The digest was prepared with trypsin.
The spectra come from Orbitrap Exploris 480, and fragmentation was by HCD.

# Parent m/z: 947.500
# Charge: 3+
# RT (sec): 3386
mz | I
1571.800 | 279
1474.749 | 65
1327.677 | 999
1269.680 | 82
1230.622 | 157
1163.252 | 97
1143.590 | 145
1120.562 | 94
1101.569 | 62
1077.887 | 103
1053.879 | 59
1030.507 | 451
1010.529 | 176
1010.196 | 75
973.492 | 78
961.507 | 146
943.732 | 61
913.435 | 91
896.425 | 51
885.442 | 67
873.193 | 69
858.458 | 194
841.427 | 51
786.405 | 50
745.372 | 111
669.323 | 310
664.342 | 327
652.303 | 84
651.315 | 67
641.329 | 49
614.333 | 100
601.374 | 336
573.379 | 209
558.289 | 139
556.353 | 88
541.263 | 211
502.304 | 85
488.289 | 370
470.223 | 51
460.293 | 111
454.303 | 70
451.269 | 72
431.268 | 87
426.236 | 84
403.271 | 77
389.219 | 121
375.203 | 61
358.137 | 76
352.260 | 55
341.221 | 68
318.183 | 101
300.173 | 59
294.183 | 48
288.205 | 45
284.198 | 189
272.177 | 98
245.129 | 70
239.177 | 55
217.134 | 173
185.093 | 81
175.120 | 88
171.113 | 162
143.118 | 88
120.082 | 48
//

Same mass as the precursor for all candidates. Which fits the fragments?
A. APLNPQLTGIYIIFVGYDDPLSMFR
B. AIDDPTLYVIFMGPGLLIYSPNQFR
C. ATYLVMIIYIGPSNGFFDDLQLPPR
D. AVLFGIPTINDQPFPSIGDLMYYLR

Candidate D.

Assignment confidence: 99%
What each peak is:
| m/z | ion |
|---|---|
| 120.082 | imm F |
| 143.118 | a2 |
| 171.113 | b2 |
| 175.120 | y1 |
| 185.093 | int(PS) |
| 217.134 | int(PF-CO) |
| 245.129 | int(PF) |
| 284.198 | b3 |
| 288.205 | y2 |
| 318.183 | int(LFG) |
| 358.137 | int(NDQ) |
| 403.271 | a4 |
| 426.236 | int(PTIN) |
| 431.268 | b4 |
| 451.269 | y3 |
| 460.293 | a5 |
| 488.289 | b5 |
| 541.263 | int(PTIND) |
| 573.379 | a6 |
| 601.374 | b6 |
| 614.333 | y4 |
| 664.342 | y11++ |
| 669.323 | int(PTINDQ) |
| 745.372 | y5 |
| 786.405 | y13++ |
| 841.427 | y6-NH3 |
| 858.458 | y6 |
| 973.492 | y7 |
| 1030.507 | y8 |
| 1120.562 | y19++ |
| 1143.590 | y9 |
| 1230.622 | y10 |
| 1269.680 | b12 |
| 1327.677 | y11 |
| 1474.749 | y12 |
| 1571.800 | y13 |